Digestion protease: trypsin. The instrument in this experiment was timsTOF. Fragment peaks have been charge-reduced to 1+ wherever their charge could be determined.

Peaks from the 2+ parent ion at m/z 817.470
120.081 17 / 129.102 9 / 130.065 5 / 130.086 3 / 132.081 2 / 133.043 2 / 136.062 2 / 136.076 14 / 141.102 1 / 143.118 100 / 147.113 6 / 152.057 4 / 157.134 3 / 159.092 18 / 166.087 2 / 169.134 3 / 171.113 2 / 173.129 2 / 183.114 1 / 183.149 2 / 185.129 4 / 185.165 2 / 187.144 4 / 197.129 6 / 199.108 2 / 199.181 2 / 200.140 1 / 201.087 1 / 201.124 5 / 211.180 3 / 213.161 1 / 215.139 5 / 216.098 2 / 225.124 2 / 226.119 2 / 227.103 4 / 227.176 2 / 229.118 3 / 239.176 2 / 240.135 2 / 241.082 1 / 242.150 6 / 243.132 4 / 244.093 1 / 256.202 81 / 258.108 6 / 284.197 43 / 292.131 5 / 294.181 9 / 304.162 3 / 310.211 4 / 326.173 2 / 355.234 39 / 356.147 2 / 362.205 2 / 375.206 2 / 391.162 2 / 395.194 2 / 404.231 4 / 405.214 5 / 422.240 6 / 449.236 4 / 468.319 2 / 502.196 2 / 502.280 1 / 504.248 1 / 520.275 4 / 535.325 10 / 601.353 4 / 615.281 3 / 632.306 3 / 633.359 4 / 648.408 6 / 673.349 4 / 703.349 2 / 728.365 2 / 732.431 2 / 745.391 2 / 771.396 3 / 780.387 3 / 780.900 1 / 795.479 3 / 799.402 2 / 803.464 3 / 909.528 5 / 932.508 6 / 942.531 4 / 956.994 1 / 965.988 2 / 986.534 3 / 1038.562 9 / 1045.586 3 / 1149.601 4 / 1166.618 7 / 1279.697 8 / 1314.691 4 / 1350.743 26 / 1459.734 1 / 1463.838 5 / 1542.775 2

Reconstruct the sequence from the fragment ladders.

The precursor appears at m/z 817.470 with charge 2+; its neutral mass is 1632.925 Da.

y series | from C-terminus | start H2O + H+ (19.018):
y1 147.113: +128.095 = K
y2 294.181: +147.068 = F
y3 422.240: +128.059 = Q
y4 535.325: +113.085 = L/I
y5 648.408: +113.083 = L/I
y6 795.479: +147.071 = F
y7 909.528: +114.049 = N
y8 1038.562: +129.034 = E
y9 1166.618: +128.056 = Q
y10 1279.697: +113.079 = L/I
y11 1350.743: +71.046 = A
y12 1463.838: +113.095 = L/I
From the last y ion to the intact peptide (MH+): 170.09 = L/I with the terminal +57.02

b fragments, read from the N-terminus, starting with one proton (1.007):
b1 171.113: +170.106 = L/I with the terminal +57.02
b2 284.197: +113.084 = L/I
b3 355.234: +71.037 = A
b4 468.319: +113.085 = L/I
b? 986.534: +518.215 = a stretch of undetermined residues

Sequence matched: [+57.0215]-ILALQENFLLQFK (theoretical mass 1632.924 Da). The masses do not tell L from I, so that choice is not read from the ladders.

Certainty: 90%
Labelled peaks: 143.118 -> a1; 256.202 -> a2; 284.197 -> b2; 355.234 -> b3; 1350.743 -> y11; 120.081 -> imm F; 535.325 -> y4; 1038.562 -> y8; 294.181 -> y2; 129.102 -> y1-H2O; 1279.697 -> y10; 1166.618 -> y9; 422.240 -> y3; 258.108 -> QE internal; 648.408 -> y5; 147.113 -> y1; 242.150 -> LQ internal; 405.214 -> y3-NH3; 1463.838 -> y12; 909.528 -> y7; 1149.601 -> y9-NH3; 404.231 -> y3-H2O; 185.129 -> LA internal; 986.534 -> b8; 130.086 -> y1-NH3; 157.134 -> LA-CO internal; 795.479 -> y6; 171.113 -> b1; 227.176 -> LL internal; 199.181 -> LL-CO internal; 216.098 -> EN-CO internal; 391.162 -> ENF internal; 375.206 -> NFL internal; 468.319 -> b4; 504.248 -> ENFL internal; 244.093 -> EN internal